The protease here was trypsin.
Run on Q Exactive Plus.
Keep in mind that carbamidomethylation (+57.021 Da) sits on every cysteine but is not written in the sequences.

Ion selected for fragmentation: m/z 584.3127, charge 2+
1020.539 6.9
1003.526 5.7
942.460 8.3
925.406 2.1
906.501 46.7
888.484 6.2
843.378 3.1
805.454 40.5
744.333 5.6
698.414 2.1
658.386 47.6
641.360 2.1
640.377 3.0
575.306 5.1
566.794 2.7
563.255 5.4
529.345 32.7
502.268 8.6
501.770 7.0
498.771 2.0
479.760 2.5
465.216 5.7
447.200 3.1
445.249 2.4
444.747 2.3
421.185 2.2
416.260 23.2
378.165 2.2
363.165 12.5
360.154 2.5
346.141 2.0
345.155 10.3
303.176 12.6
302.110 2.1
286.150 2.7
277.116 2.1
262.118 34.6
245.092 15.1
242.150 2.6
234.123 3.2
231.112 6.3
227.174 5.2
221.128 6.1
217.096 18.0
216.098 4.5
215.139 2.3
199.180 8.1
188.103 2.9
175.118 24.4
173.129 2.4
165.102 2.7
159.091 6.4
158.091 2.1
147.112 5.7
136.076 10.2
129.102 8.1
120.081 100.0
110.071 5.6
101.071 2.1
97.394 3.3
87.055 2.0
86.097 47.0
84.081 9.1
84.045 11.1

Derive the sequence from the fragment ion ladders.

Taking the precursor at m/z 584.3127 with its charge of 2+, we get a neutral mass of 1166.611 Da.

Take water plus a proton (19.018) as the start and read the y series from the C-terminus:
y1 175.118: +156.100 = R
y2 303.176: +128.058 = Q
y3 416.260: +113.084 = L/I
y4 529.345: +113.085 = L/I
y5 658.386: +129.041 = E
y6 805.454: +147.068 = F
y7 906.501: +101.047 = T
y8 1020.539: +114.038 = N
Subtract the last y ion from the whole peptide (MH+): 147.08 = F

b series, N-terminal end first, starting from the mass of a proton (1.007):
b2 262.118: +261.111 = a mass that would fit F + N
b3 363.165: +101.047 = T

Result: FNTFEILQR, 1166.608 Da (calculated). Telling L from I takes more than these masses.

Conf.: 99%
Interpreted peaks: y1 (175.118); y2 (303.176); y3 (416.260); y4 (529.345); y5 (658.386); y6 (805.454); y7 (906.501); y8 (1020.539); b2 (262.118); b3 (363.165); y1-NH3 (158.091); y2-NH3 (286.150); y5-H2O (640.377); y5-NH3 (641.360); y7-H2O (888.484); y7-H2O^2+ (444.747); y8-NH3 (1003.526); y8-H2O^2+ (501.770); b2-NH3 (245.092); b3-H2O (345.155); b3-NH3 (346.141); a2 (234.123); precursor-H2O^2+ (575.306); int. NT-CO (188.103); int. IL-CO (199.180); int. NT (216.098); int. IL (227.174); int. LQ (242.150); int. FE (277.116); int. TFE-H2O (360.154); int. TFE (378.165); E-H2O immonium (84.045); L/I immonium (86.097); N immonium (87.055); Q immonium (101.071); F immonium (120.081); y7-H2O^2+ 13C (445.249); y8-H2O^2+ 13C (502.268)